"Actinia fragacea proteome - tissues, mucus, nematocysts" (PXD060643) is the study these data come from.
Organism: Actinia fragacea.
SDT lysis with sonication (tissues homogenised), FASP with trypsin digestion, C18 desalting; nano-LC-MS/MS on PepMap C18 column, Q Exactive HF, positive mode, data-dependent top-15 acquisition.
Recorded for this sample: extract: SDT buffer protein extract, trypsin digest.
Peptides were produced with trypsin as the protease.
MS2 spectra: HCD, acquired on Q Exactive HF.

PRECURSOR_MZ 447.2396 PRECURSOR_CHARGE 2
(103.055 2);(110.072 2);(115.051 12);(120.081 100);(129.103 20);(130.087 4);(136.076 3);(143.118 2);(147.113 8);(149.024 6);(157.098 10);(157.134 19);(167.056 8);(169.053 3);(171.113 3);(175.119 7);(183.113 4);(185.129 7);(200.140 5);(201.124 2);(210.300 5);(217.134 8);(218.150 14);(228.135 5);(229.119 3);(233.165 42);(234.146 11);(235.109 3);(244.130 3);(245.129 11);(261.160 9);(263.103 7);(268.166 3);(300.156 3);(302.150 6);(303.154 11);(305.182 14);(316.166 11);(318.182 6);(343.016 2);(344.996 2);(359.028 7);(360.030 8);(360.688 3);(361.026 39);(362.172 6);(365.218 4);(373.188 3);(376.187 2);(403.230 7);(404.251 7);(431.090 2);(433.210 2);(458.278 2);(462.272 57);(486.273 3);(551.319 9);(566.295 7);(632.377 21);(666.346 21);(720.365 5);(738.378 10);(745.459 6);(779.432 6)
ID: NIFDVASK
Assignment confidence: 0.98
Next best: nothing close
Molecular formula: C40H64N10O13 | Calculated monoisotopic mass: 892.4654 Da | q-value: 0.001
What each peak is:
  147.11 y1
  234.15 y2
  305.18 y3
  404.25 y4
  666.35 y6
  779.43 y7
  228.14 b2
  129.10 y1-H2O
  130.09 y1-NH3
  200.14 a2
  362.17 internal FDV
  376.19 internal IFD
  433.21 internal FDVA
  120.08 Imm-F
Likely co-fragmented peptide: FLGIPFAK, charge 2, m/z 446.77; its peaks: y2 218.15, b2 261.16, b3 318.18, y3 365.22, y4 462.27, y6 632.38, y7 745.46